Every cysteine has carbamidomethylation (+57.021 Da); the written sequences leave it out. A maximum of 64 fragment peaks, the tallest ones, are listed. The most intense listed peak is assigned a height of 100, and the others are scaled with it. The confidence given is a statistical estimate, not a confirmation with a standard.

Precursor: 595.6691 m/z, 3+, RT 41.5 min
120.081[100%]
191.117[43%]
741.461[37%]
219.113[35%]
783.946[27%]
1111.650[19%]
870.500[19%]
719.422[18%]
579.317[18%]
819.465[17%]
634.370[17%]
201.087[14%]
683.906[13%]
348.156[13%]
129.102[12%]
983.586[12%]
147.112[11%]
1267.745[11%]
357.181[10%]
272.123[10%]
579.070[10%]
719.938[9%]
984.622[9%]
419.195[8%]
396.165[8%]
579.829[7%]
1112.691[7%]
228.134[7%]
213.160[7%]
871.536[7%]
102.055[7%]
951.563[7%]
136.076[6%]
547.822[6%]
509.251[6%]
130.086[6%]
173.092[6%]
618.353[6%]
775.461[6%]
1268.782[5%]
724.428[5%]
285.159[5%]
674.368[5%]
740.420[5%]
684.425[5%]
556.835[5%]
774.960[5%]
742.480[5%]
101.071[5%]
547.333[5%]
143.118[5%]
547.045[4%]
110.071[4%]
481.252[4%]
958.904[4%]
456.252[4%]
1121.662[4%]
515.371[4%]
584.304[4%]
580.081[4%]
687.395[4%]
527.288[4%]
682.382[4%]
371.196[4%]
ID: FAEAVGVQLEPERLVK (secure, 99%)
Chemical formula: C81H133N21O24
Precursor mass error: +1.3 ppm
Explained intensity: 70%
Residues whose order the peaks leave open: G6-V7, P11-E12, R13-V15
Marked peaks:
101.071  immonium Q
102.055  immonium E
120.081  immonium F
129.102  y1-H2O+
130.086  y1-NH3+
147.112  y1+
173.092  internal-AE-CO
191.117  a2+
201.087  internal-AE
213.160  internal-LV
219.113  b2+
228.134  internal-VQ
272.123  internal-AEA
348.156  b3+
419.195  b4+
515.371  y4+
547.822  y9-NH3++
634.370  y11++
683.906  y12++
719.422  y13++
724.428  y6-NH3+
741.461  y6+
783.946  y14++
819.465  y15++
870.500  y7+
983.586  y8+
1111.650  y9+
1267.745  y11+

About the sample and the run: Material from Homo sapiens was analysed. Digest: trypsin. Spectra were acquired by HCD fragmentation.